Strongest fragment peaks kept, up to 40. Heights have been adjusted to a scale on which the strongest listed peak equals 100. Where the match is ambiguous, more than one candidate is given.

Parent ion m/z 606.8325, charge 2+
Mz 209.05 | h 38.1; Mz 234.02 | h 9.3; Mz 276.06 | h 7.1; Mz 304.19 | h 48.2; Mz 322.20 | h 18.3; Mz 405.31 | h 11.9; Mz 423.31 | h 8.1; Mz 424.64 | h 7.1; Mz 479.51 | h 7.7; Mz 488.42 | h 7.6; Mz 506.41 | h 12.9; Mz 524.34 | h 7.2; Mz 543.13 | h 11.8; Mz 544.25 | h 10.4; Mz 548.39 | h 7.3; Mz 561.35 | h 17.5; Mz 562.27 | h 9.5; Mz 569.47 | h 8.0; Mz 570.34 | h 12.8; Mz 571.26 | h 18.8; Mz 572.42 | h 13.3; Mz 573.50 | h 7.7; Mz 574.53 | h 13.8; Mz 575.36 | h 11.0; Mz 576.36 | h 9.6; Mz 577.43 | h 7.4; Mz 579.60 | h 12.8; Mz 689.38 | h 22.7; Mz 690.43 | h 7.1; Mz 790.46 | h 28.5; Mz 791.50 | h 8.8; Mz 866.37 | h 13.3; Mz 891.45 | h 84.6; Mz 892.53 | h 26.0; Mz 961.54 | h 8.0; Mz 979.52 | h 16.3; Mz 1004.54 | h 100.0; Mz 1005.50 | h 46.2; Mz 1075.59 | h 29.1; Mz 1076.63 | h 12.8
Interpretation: HAITTSPSAISK (prob. 0.99)
Modifications: none
Molecular formula: C52H89N15O18
Error: -0.5 ppm
Explained intensity: 73%
Backbone bonds with an ion: 7 of 11
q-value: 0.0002
Taxon: Trypanosoma cruzi
Neutral mass: 1211.650 Da
Stretches of unproven order: S6-A9, S11-K12
Peak labels:
Mz 209.05 | h 38.1 | label b2; Mz 234.02 | h 9.3 | label y2; Mz 276.06 | h 7.1 | label ?; Mz 304.19 | h 48.2 | label b3-H2O; Mz 322.20 | h 18.3 | label b3; Mz 405.31 | h 11.9 | label b4-H2O; Mz 423.31 | h 8.1 | label b4; Mz 424.64 | h 7.1 | label ?; Mz 479.51 | h 7.7 | label ?; Mz 488.42 | h 7.6 | label ?; Mz 506.41 | h 12.9 | label b5-H2O; Mz 524.34 | h 7.2 | label b5; Mz 543.13 | h 11.8 | label ?; Mz 544.25 | h 10.4 | label ?; Mz 548.39 | h 7.3 | label ?; Mz 561.35 | h 17.5 | label ?; Mz 562.27 | h 9.5 | label ?; Mz 569.47 | h 8.0 | label ?; Mz 570.34 | h 12.8 | label ?; Mz 571.26 | h 18.8 | label ?; Mz 572.42 | h 13.3 | label ?; Mz 573.50 | h 7.7 | label ?; Mz 574.53 | h 13.8 | label ?; Mz 575.36 | h 11.0 | label ?; Mz 576.36 | h 9.6 | label ?; Mz 577.43 | h 7.4 | label ?; Mz 579.60 | h 12.8 | label ?; Mz 689.38 | h 22.7 | label y7; Mz 690.43 | h 7.1 | label ?; Mz 790.46 | h 28.5 | label y8; Mz 791.50 | h 8.8 | label y8 M+1; Mz 866.37 | h 13.3 | label b9; Mz 891.45 | h 84.6 | label y9; Mz 892.53 | h 26.0 | label y9 M+1; Mz 961.54 | h 8.0 | label b10-H2O; Mz 979.52 | h 16.3 | label b10; Mz 1004.54 | h 100.0 | label y10; Mz 1005.50 | h 46.2 | label y10 M+1; Mz 1075.59 | h 29.1 | label y11; Mz 1076.63 | h 12.8 | label y11 M+1

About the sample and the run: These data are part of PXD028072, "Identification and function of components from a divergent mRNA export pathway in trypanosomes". Sample origin: Trypanosoma cruzi Dm28c. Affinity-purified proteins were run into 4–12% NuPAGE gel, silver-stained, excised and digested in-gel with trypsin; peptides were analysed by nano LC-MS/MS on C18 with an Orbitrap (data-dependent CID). Conditions of this sample: strain: Dm28c; genotype: wild type. Enzyme: trypsin. Recorded on LTQ Orbitrap XL ETD. Fragment tolerance: 0.5 m/z.